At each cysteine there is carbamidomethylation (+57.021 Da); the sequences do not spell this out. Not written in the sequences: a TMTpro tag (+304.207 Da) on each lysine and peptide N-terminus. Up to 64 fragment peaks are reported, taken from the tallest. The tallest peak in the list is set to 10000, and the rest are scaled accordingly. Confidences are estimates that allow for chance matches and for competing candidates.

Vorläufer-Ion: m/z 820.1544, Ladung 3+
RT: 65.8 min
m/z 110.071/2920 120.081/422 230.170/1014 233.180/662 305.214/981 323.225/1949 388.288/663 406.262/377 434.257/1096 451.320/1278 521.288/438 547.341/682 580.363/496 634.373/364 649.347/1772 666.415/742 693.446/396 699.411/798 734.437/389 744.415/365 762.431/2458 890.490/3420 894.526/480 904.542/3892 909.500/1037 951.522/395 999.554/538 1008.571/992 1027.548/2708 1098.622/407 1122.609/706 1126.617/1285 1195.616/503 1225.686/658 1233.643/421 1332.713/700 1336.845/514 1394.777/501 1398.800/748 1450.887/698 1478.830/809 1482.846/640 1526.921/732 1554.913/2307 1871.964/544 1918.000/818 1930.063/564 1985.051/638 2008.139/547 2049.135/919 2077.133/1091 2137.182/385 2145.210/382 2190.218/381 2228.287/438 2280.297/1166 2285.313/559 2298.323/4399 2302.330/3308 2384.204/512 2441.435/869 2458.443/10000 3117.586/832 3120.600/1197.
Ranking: {"EISQFVNKPNLEK": "secure, 99%"}
Modified residues: only the fixed ones
Chemical formula: C93[13C]21H187N21[15N]6O31
Precursor mass error: +0.0 ppm
Intensity explained: 41%
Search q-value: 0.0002
Precursor neutral mass: 2457.441 Da
Fragment matches: 451.320: y1, 580.363: y2, 693.446: y3, 904.542: y5, 1336.845: y6, 1450.887: y7, 434.257: b1, 547.341: b2, 634.373: b3, 762.431: b4, 909.500: b5, 1008.571: b6, 1122.609: b7, 1554.913: b8, 2008.139: b12, 744.415: b4-H2O, 406.262: a1, 734.437: a4, 1526.921: a8, 2458.443: precursor, 120.081: immonium F, 305.214: cleaved tag

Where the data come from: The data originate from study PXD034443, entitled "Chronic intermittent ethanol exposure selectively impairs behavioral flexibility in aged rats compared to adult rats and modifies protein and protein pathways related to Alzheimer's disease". The sample comes from Rattus norvegicus. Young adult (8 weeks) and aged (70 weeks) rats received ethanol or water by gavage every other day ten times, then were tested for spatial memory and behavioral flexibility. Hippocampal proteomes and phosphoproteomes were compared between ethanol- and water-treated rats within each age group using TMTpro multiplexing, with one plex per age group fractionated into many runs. Experimental condition: material: hippocampus; time: aged (70 weeks old at start); tmt mix: ethanol gavage and water gavage rats; fraction: 11. Enzyme used for proteolysis: trypsin. Source instrument: Q Exactive HF.